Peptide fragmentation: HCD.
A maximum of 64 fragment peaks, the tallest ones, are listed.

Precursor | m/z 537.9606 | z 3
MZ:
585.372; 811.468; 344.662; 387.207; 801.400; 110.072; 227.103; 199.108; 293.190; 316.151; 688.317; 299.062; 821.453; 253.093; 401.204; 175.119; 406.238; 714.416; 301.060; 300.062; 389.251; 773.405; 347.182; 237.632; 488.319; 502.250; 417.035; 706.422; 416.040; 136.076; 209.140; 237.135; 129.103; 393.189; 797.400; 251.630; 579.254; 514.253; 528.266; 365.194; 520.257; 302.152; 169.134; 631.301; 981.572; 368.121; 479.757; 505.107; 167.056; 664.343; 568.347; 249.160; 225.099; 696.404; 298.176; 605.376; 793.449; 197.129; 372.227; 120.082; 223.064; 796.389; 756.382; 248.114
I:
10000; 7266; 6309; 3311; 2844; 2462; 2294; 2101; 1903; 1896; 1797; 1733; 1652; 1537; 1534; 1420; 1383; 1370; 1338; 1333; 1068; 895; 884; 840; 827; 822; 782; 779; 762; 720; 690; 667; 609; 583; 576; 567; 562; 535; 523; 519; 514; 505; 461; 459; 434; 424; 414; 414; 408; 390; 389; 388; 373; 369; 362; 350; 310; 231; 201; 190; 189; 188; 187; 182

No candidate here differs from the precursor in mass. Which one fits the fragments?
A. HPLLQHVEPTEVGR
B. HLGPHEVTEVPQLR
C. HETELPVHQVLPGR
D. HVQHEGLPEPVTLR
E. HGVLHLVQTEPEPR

(D)

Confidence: 99%
Peak assignments:
mz,ion
175.119,y1
389.251,y3
488.319,y4
585.372,y5
293.190,y5^2
714.416,y6
811.468,y7
406.238,y7^2
981.572,y9
237.135,b2
365.194,b3
502.250,b4
251.630,b4^2
631.301,b5
316.151,b5^2
688.317,b6
344.662,b6^2
801.400,b7
401.204,b7^2
514.253,b9^2
372.227,y3-17
568.347,y5-17
696.404,y6-18
347.182,b3-18
209.140,a2
773.405,a7
169.134,internal PV-28
197.129,internal PV
199.108,internal PE-28
227.103,internal PE
298.176,internal PVT
110.072,immonium H